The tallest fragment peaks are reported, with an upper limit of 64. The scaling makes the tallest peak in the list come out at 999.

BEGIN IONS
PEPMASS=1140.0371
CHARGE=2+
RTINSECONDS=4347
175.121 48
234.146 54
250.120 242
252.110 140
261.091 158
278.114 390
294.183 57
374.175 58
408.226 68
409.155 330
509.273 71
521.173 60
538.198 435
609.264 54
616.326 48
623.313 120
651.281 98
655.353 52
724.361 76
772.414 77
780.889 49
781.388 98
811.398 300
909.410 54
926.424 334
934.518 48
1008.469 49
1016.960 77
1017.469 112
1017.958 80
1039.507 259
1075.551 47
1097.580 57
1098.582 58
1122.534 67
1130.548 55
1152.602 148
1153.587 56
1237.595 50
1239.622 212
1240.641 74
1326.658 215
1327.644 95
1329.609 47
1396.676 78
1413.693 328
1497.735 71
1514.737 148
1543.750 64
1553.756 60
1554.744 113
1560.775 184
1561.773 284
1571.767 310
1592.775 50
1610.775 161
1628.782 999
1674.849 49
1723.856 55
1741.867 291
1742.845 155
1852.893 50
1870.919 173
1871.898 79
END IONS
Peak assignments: 294.183 y2 +FK | 408.226 y3 +N | 509.273 y4 +T | 623.313 y5 +N | 724.361 y6 +T | 811.398 y7 +S | 926.424 y8 +D | 1039.507 y9 +L | 1152.602 y10 +L | 1239.622 y11 +S | 1326.658 y12 +S | 1413.693 y13 +S | 1514.737 y14 +T | 1571.767 y15 +G | 1628.782 y16 +G | 1741.867 y17 +I | 1870.919 y18 +E | 278.114 b2 +NY | 409.155 b3 +M | 538.198 b4 +E | 651.281 b5 +I | 1396.676 y13-NH3 | 1553.756 y15-H2O | 1554.744 y15-NH3 | 1610.775 y16-H2O | 1723.856 y17-H2O | 1852.893 y18-H2O | 261.091 b2-NH3 | 521.173 b4-NH3 | 250.120 a2 | 374.175 MEI internal
Sequences that fit:
1. NYMEIGGTSSSLLDSTNTNFK (prob. 99%)
Modifications: none; Molecular formula: C96H151N25O37S; Monoisotopic mass: 2278.0423 Da; Share of listed intensity explained: 71%; Cleavages seen: 18 of 20; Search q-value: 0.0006; From protein: Receptor-interacting serine/threonine-protein kinase 1 (RIPK1, Q13546); Species: Homo sapiens; Precursor neutral mass: 2278.060 Da; Peptide ends: one end was not made by the enzyme; Order taken from the database: N1-Y2, F20-K21

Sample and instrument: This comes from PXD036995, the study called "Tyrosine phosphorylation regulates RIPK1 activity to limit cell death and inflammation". The sample comes from Homo sapiens. The study asks how tyrosine phosphorylation of RIPK1 regulates TNF-induced cell death and inflammation. For the proteomics part, Flag-tagged human RIPK1 was overexpressed in HEK293T cells and immunoprecipitated to identify associated proteins, including candidate kinases, by LC-MS/MS of excised gel bands. Sample conditions: strain: HEK293T; material: cells; genotype: overexpression of Flag-tagged human RIPK1; treatment: anti-Flag pull-down of Flag-RIPK1; extract: anti-Flag immunoprecipitate, in-gel tryptic digest. Cleavage enzyme: trypsin. Setup: Orbitrap Fusion, HCD.